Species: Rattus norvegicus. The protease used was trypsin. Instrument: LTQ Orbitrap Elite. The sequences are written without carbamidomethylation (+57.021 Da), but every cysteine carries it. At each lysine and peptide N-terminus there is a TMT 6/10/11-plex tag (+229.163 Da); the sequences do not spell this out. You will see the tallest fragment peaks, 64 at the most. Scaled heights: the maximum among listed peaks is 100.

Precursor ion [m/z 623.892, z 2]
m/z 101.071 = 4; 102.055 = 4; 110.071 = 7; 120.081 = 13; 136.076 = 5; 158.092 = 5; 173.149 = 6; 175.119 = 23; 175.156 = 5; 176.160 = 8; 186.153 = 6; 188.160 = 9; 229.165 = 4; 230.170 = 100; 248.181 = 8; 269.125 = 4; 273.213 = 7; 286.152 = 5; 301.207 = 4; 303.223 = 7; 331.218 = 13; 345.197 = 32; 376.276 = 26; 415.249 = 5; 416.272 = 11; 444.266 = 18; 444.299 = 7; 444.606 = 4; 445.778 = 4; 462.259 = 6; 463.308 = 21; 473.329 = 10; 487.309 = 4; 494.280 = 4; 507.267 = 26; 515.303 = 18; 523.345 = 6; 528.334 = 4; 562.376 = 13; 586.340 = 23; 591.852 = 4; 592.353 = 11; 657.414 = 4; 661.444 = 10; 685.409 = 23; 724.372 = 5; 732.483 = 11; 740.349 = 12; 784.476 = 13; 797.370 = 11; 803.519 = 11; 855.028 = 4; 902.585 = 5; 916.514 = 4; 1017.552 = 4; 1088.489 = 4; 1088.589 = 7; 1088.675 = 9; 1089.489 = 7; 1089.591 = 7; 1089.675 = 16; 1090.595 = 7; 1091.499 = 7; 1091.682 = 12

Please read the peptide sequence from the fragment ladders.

Charge 2+ and m/z 623.892 put the neutral mass of the precursor at 1245.769 Da.

y ions, from the C-terminus, starting at water plus a proton (19.018):
y1 376.276: +357.258 = K(+229.16)
y2 463.308: +87.032 = S
y3 562.376: +99.068 = V
y4 661.444: +99.068 = V
y5 732.483: +71.039 = A
y6 803.519: +71.036 = A
y7 902.585: +99.066 = V
What remains between the final y ion and the whole peptide (MH+)? 344.19 = D with the terminal +229.16

Here is the b series, read from the N-terminus and starting from a proton (1.007):
b1 345.197: +344.190 = D with the terminal +229.16
b2 444.266: +99.069 = V
b3 515.303: +71.037 = A
b4 586.340: +71.037 = A
b5 685.409: +99.069 = V
b6 784.476: +99.067 = V
Mass difference, last b ion to MH+ minus H2O: 444.29 = a gap that may be K(+229.16) + S (this step gives no order)

The peptide comes out as DVAAVVSK, calculated mass 1245.770 Da.

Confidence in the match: secure, 99%
Fragment assignments:
whole tag	230.170
b1	345.197
y1	376.276
a2	416.272
b2	444.266
y2	463.308
a3	487.309
b3	515.303
y3	562.376
b4	586.340
a5	657.414
y4	661.444
b5	685.409
y5	732.483
b6	784.476
y6	803.519
y7	902.585